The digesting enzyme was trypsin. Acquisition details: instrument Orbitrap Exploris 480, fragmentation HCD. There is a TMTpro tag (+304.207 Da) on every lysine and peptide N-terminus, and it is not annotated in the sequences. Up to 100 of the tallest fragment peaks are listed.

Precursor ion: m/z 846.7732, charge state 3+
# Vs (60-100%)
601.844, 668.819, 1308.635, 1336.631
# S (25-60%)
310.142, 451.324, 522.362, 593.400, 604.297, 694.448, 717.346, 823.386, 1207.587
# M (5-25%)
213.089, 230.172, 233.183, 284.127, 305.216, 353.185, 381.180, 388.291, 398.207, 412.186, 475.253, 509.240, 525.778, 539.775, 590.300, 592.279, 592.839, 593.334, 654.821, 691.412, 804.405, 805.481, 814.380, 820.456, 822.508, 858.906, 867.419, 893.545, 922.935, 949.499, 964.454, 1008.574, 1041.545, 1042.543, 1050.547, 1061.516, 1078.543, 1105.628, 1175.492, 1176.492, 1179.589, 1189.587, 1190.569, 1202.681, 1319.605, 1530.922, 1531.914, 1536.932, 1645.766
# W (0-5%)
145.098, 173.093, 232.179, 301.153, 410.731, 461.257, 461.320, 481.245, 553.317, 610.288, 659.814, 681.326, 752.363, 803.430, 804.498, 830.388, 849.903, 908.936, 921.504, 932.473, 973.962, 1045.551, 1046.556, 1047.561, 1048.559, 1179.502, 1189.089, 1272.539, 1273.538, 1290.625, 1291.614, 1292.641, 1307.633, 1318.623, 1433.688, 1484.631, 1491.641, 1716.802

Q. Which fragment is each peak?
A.
ion	m/z
b8	1336.631
a8	1308.635
b8^2	668.819
y9^2	601.844
y2	522.362
y4	694.448
y3	593.400
b9^2	717.346
y1	451.324
b11^2	823.386
b7	1207.587
b7^2	604.297
int. PPD	310.142
y8	1105.628
a7	1179.589
y6	893.545
b11	1645.766
y9	1202.681
int. PPDAQ	509.240
b6^2	539.775
b6	1078.543
b12^2	858.906
y5	822.508
int. PPDA	381.180
y7	1008.574
y5-NH3	805.481
int. PD	213.089
b8-NH3	1319.605
b13^2	922.935
y9-NH3^2	593.334
int. PDA	284.127
b11-H2O^2	814.380
b14-H2O^2	964.454
b5^2	475.253
b7-NH3	1190.569
b5	949.499
b4	820.456
a6	1050.547
int. PDAQ	412.186
y9-H2O^2	592.839
tag ion	305.216
b3	691.412
b6-NH3	1061.516
b5-NH3	932.473
b12	1716.802
y8^2	553.317
b8-H2O^2	659.814
a5	921.504
int. AQT	301.153
b8-H2O	1318.623
b4-NH3	803.430
b1	461.320
int. PPDAQT	610.288
b4^2	410.731
int. TA-CO	145.098
b12-H2O^2	849.903
int. TA	173.093
b9	1433.688
y5-H2O	804.498

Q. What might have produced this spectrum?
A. RTEEEEEEPPDAQTAAK
Estimated confidence: 0.99

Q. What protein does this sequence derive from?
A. Regulator of G-protein signaling 10 (Rgs10, Q9CQE5), residues 157 to 173.

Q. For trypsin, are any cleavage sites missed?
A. Total missed: 1 (after R1).

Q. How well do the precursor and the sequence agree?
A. Computed m/z 846.7654, giving +9.3 ppm error.

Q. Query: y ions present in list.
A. y1, y2, y3, y4, y5, y6, y7, y8 and y9.